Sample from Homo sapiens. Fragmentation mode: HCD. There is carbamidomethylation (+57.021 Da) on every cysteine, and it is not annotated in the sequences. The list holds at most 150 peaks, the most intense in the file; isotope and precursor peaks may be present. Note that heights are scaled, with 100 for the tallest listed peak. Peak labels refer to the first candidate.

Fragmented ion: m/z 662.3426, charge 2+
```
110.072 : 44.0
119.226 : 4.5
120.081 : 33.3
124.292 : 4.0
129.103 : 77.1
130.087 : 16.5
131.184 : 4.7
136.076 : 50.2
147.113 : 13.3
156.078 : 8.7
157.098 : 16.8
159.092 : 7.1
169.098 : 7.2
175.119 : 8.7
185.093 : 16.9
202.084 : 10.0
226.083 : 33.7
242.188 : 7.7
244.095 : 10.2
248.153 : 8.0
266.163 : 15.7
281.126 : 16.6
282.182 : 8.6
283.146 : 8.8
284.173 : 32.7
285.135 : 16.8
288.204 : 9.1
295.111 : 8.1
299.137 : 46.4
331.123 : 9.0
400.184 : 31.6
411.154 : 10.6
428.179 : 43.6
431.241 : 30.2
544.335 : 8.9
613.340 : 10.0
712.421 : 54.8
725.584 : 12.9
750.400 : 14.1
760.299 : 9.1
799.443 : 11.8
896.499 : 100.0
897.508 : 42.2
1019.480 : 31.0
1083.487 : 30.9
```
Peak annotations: 147.113 = y1, 284.173 = y2, 431.241 = y3, 544.335 = y4, 712.421 = y6, 799.443 = y7, 896.499 = y8, 185.093 = b2, 299.137 = b3, 428.179 = b4, 129.103 = y1-H2O, 130.087 = y1-NH3, 266.163 = y2-H2O, 281.126 = b3-H2O, 411.154 = b4-NH3, 157.098 = a2, 400.184 = a4, 169.098 = PA internal, 202.084 = SN internal, 226.083 = NE-H2O internal, 244.095 = NE internal, 282.182 = PAL internal, 285.135 = FH internal, 331.123 = SNE internal, 613.340 = PSPALF internal, 110.072 = immonium H, 120.081 = immonium F, 897.508 = y8 isotope
Proposed sequence: PSNEPSPALFHK (prob. 0.99)
Mods: none; Chemical formula: C60H90N16O18; Error: +6.6 ppm; Explained intensity: 77%; Bond coverage: 9 of 11; Protein match: Histone-lysine N-methyltransferase SMYD1 (SMYD1, Q8NB12); Species: Homo sapiens; Residues whose order the peaks leave open: P1-S2, P7-A8